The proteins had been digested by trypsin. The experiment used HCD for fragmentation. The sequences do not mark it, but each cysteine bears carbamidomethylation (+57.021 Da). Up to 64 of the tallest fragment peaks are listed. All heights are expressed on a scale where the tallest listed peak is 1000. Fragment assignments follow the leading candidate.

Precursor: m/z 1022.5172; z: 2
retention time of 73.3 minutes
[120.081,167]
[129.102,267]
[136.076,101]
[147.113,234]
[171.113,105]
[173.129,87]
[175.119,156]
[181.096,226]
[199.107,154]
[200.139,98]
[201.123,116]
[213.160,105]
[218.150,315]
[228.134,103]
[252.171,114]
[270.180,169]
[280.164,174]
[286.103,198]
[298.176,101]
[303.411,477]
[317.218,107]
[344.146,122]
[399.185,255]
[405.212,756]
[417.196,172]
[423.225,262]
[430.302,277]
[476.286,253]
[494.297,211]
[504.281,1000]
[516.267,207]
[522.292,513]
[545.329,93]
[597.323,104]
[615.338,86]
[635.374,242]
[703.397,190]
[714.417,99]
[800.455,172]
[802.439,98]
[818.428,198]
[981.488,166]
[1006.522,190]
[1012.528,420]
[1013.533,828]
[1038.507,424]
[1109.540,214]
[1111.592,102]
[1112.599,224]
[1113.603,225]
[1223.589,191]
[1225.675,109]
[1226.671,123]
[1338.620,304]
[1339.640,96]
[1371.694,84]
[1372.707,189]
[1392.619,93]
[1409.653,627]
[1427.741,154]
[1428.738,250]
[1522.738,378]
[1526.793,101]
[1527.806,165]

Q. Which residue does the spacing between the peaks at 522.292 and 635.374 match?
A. Taking the difference yields 113.082, in agreement with leucine or isoleucine (L/I), residue mass 113.084.

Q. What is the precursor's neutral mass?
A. (m/z − 1.00728) × 2 = 2043.020 Da.

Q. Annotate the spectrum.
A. 129.102 [y1-H2O], 136.076 [immonium Y], 147.113 [y1], 171.113 [int(VA)], 181.096 [int(PT-H2O)], 199.107 [int(PT)], 200.139 [y2-H2O], 201.123 [y2-NH3], 213.160 [int(VI)], 218.150 [y2], 280.164 [int(PTV-H2O)], 298.176 [int(PTV)], 317.218 [y3], 405.212 [b4-H2O], 423.225 [b4], 430.302 [y4], 494.297 [a5], 504.281 [b5-H2O], 522.292 [b5], 545.329 [y5], 597.323 [int(PTVIAD)], 635.374 [b6], 703.397 [y7], 818.428 [y8], 981.488 [y9], 1006.522 [b10], 1038.507 [y10], 1109.540 [y11], 1223.589 [y12], 1338.620 [y13], 1392.619 [y14-NH3], 1409.653 [y14], 1522.738 [y15]

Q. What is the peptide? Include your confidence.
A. [-17.0265]-QLPTVIADNAGYDSADLVAK
Estimated probability: 0.99

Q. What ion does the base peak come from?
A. It is b5-H2O at m/z 504.281: the first 5 residues (QLPTV), charge 1+ after loss of water.